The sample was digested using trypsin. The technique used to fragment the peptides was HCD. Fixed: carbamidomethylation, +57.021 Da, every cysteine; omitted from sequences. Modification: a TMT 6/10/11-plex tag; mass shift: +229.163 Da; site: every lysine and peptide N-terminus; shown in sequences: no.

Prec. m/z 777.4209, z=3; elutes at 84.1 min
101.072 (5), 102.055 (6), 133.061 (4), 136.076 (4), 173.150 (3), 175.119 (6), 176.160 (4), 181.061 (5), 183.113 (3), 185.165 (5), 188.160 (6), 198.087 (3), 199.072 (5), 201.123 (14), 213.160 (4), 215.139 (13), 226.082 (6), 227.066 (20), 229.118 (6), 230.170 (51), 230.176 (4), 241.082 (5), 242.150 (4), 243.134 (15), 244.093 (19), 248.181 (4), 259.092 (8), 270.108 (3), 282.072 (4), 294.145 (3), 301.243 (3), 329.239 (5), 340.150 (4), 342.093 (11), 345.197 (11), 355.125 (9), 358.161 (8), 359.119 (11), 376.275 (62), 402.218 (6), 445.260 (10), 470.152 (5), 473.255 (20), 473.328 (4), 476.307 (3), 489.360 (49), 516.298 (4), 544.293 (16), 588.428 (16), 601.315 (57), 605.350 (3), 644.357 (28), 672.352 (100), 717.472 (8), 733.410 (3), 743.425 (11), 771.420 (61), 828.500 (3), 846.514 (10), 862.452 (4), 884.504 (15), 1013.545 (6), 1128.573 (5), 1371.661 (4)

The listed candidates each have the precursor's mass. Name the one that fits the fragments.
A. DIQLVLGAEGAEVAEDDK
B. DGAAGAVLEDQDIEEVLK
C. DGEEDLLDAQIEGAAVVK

Selected: B, DGAAGAVLEDQDIEEVLK. Looking at matched b and y ions, we get 2 for A, 16 for B and 3 for C.

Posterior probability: 99%
Interpreted peaks: 101.072 is imm(Q), 102.055 is imm(E), 185.165 is internal VL-CO, 201.123 is internal DI-CO, 213.160 is internal VL, 215.139 is internal LE-CO, 229.118 is internal DI, 230.170 is intact tag, 241.082 is internal EE-H2O, 243.134 is internal LE, 244.093 is internal DQ, 259.092 is internal EE, 340.150 is internal LED-H2O, 345.197 is b(1), 358.161 is internal LED, 359.119 is internal DQD, 376.275 is y(1), 402.218 is b(2), 445.260 is a(3), 473.255 is b(3), 489.360 is y(2), 516.298 is a(4), 544.293 is b(4), 588.428 is y(3), 601.315 is b(5), 644.357 is a(6), 672.352 is b(6), 717.472 is y(4), 743.425 is a(7), 771.420 is b(7), 828.500 is y(5)-H2O, 846.514 is y(5), 884.504 is b(8), 1013.545 is b(9), 1128.573 is b(10), 1371.661 is b(12)